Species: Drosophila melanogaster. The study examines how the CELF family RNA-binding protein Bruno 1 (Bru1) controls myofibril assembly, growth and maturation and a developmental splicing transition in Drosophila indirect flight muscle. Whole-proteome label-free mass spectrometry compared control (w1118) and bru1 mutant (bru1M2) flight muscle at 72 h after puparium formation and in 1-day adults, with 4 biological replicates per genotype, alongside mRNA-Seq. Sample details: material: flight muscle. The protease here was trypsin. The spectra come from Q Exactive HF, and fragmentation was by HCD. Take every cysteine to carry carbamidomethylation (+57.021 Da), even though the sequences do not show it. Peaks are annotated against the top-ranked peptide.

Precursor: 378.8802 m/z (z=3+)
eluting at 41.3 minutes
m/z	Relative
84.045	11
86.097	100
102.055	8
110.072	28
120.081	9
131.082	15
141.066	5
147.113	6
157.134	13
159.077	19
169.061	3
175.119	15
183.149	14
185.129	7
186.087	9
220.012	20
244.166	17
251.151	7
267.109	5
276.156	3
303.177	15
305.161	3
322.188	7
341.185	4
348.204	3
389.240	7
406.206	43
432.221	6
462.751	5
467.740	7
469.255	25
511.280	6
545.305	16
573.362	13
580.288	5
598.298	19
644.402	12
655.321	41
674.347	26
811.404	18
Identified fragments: y1 +R = 175.119 | y2 +Q = 303.177 | y3 +E = 432.221 | y4 +L = 545.305 | y5 +E = 674.347 | y6 +H = 811.404 | y6++ = 406.206 | y7++ +L = 462.751 | y8++ +P = 511.280 | y8+++ = 341.185 | a2 = 183.149 | LH internal = 251.151 | HE internal = 267.109 | PLH internal = 348.204 | E-H2O immonium = 84.045 | L/I immonium = 86.097 | E immonium = 102.055 | H immonium = 110.072
Proposed peptides:
- IPLHELEQR: firm, 99%
Chemical formula: C50H83N15O15
Calculated mass: 1133.6193 Da
Cleavages seen: 8 of 8
Species: Drosophila melanogaster
Observed mass: 1133.619 Da